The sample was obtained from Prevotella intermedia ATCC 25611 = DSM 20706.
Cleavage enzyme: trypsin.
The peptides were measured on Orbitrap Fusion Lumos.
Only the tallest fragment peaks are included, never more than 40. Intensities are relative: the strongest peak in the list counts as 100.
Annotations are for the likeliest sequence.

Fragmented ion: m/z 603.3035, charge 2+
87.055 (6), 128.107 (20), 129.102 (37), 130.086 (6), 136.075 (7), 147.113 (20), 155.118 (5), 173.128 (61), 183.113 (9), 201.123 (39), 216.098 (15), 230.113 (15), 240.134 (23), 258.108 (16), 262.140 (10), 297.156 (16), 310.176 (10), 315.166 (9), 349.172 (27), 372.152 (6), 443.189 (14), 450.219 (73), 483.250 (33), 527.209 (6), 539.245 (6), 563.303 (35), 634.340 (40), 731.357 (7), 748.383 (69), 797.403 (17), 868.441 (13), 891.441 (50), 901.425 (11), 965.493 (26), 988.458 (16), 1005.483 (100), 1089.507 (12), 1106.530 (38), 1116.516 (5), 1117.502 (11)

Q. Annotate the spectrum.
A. 87.055 -> imm. N | 129.102 -> y1-H2O | 130.086 -> y1-NH3 | 147.113 -> y1 | 173.128 -> a2 | 183.113 -> b2-H2O | 201.123 -> b2 | 216.098 -> internal TN | 230.113 -> internal NE(me)-CO | 258.108 -> internal NE(me) | 262.140 -> y2 | 297.156 -> b3-H2O | 315.166 -> b3 | 349.172 -> y3 | 372.152 -> internal NE(me)N | 443.189 -> internal NE(me)NA | 450.219 -> y4 | 563.303 -> y5 | 634.340 -> y6 | 731.357 -> y7-NH3 | 748.383 -> y7 | 891.441 -> y8 | 988.458 -> y9-NH3 | 1005.483 -> y9 | 1089.507 -> y10-NH3 | 1106.530 -> y10

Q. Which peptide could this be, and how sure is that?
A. VTNE(me)NAITSDK (prob. 90%)

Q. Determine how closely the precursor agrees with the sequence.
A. We calculate m/z 603.3040, so the error is -0.9 ppm.

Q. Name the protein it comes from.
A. 50S ribosomal protein L7/L12 (PIOMA14_I_0250, A0A0S3UH83), residues 92 to 102; number of other genes with the same peptide: 6.

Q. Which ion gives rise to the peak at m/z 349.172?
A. What appears at m/z 349.172 is y3, namely the last 3 residues (SDK), charge 1+.

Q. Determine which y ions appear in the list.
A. y1, y2, y3, y4, y5, y6, y7, y8, y9 and y10.